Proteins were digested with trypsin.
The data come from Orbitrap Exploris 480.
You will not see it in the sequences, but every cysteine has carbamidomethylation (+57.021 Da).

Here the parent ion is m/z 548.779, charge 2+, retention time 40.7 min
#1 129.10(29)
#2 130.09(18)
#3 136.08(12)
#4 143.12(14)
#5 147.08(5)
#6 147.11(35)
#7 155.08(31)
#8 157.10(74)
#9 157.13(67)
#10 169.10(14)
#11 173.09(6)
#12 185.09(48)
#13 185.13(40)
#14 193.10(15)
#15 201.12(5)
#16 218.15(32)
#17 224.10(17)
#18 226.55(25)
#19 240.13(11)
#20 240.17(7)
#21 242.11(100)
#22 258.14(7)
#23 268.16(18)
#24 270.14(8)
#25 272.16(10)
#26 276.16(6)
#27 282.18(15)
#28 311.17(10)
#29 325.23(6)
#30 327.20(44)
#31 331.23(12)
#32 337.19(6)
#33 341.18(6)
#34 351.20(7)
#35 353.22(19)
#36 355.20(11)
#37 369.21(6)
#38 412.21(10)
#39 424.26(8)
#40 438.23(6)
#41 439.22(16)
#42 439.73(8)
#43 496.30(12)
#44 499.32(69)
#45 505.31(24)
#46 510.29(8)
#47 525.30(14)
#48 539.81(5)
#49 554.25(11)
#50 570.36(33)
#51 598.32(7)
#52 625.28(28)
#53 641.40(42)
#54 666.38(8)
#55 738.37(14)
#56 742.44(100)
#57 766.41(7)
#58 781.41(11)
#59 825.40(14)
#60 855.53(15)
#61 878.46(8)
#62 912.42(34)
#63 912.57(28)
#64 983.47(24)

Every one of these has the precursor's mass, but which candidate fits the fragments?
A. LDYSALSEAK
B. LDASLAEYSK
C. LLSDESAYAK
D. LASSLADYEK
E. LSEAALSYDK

D, LASSLADYEK. Totals of matched b and y ions: 3 for A, 2 for B, 4 for C, 11 for D and 3 for E.

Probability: 99%
Peak assignments: 157.13 a2, 185.13 b2, 147.11 y1, 912.42 y8, 129.10 y1-H2O, 625.28 y5, 983.47 y9, 130.09 y1-NH3, 439.22 y3, 825.40 y7, 525.30 b6-H2O, 738.37 y6, 136.08 immonium Y, 554.25 y4, 272.16 b3, 258.14 y2-H2O, 276.16 y2, 341.18 b4-H2O
Looks chimeric with: SPGLTAAPAIAK (2+), giving 185.09 b2, 218.15 y2, 242.11 b3, 331.23 y3, 355.20 b4, 499.32 y5, 570.36 y6, 598.32 b7, 641.40 y7, 742.44 y8, 766.41 b9, 855.53 y9